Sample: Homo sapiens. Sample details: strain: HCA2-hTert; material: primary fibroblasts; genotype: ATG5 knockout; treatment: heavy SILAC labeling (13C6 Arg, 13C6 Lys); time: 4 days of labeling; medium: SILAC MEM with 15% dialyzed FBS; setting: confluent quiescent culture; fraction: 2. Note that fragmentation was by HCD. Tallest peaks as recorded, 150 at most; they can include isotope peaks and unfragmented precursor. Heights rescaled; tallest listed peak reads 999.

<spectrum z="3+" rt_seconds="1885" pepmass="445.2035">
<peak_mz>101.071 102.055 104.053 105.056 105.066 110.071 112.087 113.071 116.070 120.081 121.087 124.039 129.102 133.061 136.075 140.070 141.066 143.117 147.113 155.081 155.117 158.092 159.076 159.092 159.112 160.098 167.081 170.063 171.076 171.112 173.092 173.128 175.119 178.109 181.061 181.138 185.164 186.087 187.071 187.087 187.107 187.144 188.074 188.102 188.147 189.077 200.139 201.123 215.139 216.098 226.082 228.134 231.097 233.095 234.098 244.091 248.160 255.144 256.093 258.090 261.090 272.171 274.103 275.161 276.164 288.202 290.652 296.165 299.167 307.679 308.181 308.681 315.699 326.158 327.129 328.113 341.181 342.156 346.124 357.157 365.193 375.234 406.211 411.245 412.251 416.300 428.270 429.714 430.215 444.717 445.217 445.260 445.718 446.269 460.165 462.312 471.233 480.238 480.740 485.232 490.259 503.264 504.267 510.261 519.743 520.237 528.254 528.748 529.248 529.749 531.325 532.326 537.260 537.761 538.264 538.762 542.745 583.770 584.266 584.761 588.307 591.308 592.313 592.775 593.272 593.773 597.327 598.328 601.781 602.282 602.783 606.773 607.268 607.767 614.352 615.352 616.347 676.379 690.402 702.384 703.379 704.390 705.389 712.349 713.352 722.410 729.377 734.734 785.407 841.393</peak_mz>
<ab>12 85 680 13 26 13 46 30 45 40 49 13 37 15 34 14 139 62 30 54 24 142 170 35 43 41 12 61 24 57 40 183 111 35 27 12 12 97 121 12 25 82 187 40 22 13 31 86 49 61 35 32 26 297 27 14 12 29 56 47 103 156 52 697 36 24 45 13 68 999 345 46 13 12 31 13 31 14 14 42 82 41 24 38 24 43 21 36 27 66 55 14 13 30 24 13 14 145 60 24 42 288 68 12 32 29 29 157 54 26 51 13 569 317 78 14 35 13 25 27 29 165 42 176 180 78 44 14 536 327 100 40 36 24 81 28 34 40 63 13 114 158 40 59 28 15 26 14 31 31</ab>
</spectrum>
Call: MENTEDWRPR
Confidence in the match: 99%
Lower-ranked matches: none close
Modifications: none
Theoretical neutral mass: 1332.5881 Da
Explained intensity: 57%
Bonds covered: 9 of 9
Protein match: PDZ and LIM domain protein 7 (PDLIM7, Q9NR12)
Position in protein: 149-158
Protein's organism: Homo sapiens
Precursor neutral mass: 1332.589 Da
Order not shown by the fragments: none
Identified fragments: 307.68 y4^2, 104.05 M immonium, 537.26 y8^2, 601.78 y9^2, 308.18 y4^2 13C, 602.28 y9^2 13C, 537.76 y8^2 13C, 233.10 a2, 593.27 y9-17^2, 592.78 y9-18^2, 528.75 y8-17^2, 272.17 y2, 480.24 y7^2, 158.09 y1-17, 175.12 y1, 261.09 b2, 602.78 y9^2 13C2, 102.06 E immonium, 365.19 y5^2, 614.35 y4, 593.77 y9-17^2 13C, 538.26 y8^2 13C2, 299.17 y4-17^2, 216.10 int. NT, 480.74 y7^2 13C, 712.35 y5-17, 529.25 y8-17^2 13C, 308.68 y4^2 13C2, 112.09 R-17 immonium, 597.33 y4-17, 188.10 int. NT-28, 411.25 y3-17, 429.71 y6^2, 226.08 int. EN-18, 159.09 W immonium, 841.39 y6-17, 528.25 y8-18^2, 255.14 y2-17, 615.35 y4 13C, 713.35 y5-17 13C, 234.10 a2 13C, 430.22 y6^2 13C, 529.75 y8-17^2 13C2, 231.10 int. TE, 729.38 y5, 460.17 int. NTED, 428.27 y3, 471.23 y7-18^2, 244.09 int. EN, 598.33 y4-17 13C, 346.12 int. TED, 538.76 y8^2 13C3, 105.06 M immonium 13C, 328.11 int. TED-18